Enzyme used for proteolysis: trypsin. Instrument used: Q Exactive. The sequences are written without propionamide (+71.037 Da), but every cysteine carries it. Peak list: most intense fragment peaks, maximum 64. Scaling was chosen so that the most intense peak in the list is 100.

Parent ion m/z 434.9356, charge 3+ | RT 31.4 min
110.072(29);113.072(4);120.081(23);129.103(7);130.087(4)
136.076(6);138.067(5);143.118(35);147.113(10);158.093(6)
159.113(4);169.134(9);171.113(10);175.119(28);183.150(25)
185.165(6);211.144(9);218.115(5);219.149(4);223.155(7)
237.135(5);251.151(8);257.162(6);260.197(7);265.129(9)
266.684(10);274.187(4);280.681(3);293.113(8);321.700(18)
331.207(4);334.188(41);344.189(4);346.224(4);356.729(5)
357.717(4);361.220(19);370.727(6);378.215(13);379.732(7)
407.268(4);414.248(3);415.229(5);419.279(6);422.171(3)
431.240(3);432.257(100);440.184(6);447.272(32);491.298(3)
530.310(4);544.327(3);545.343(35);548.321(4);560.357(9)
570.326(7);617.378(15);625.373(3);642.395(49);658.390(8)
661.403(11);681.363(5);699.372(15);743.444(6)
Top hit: PVHILTPIASVR [confident, 99%]
Modified residues: none | Theoretical neutral mass: 1301.7820 Da | Precursor error: +2.3 ppm | Share of listed intensity explained: 65% | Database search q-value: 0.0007 | Observed mass: 1301.785 Da | Order taken from the database: P1-H3
Matched peaks:
110.072(29) [immonium H];113.072(4) [unassigned];120.081(23) [unassigned];129.103(7) [unassigned];130.087(4) [unassigned]
136.076(6) [unassigned];138.067(5) [unassigned];143.118(35) [unassigned];147.113(10) [unassigned];158.093(6) [y1-NH3]
159.113(4) [unassigned];169.134(9) [a2];171.113(10) [unassigned];175.119(28) [y1];183.150(25) [int. PI-CO]
185.165(6) [unassigned];211.144(9) [int. PI];218.115(5) [unassigned];219.149(4) [unassigned];223.155(7) [int. HI-CO]
237.135(5) [int. VH];251.151(8) [int. HI];257.162(6) [y2-NH3];260.197(7) [unassigned];265.129(9) [unassigned]
266.684(10) [unassigned];274.187(4) [y2];280.681(3) [b5^2];293.113(8) [unassigned];321.700(18) [y6^2]
331.207(4) [b6^2];334.188(41) [b3];344.189(4) [unassigned];346.224(4) [unassigned];356.729(5) [unassigned]
357.717(4) [unassigned];361.220(19) [y3];370.727(6) [b7-H2O^2];378.215(13) [unassigned];379.732(7) [b7^2]
407.268(4) [unassigned];414.248(3) [y4-H2O];415.229(5) [y4-NH3];419.279(6) [a4];422.171(3) [unassigned]
431.240(3) [unassigned];432.257(100) [y4];440.184(6) [unassigned];447.272(32) [b4];491.298(3) [unassigned]
530.310(4) [unassigned];544.327(3) [unassigned];545.343(35) [y5];548.321(4) [unassigned];560.357(9) [b5]
570.326(7) [unassigned];617.378(15) [unassigned];625.373(3) [y6-NH3];642.395(49) [y6];658.390(8) [unassigned]
661.403(11) [b6];681.363(5) [unassigned];699.372(15) [unassigned];743.444(6) [y7]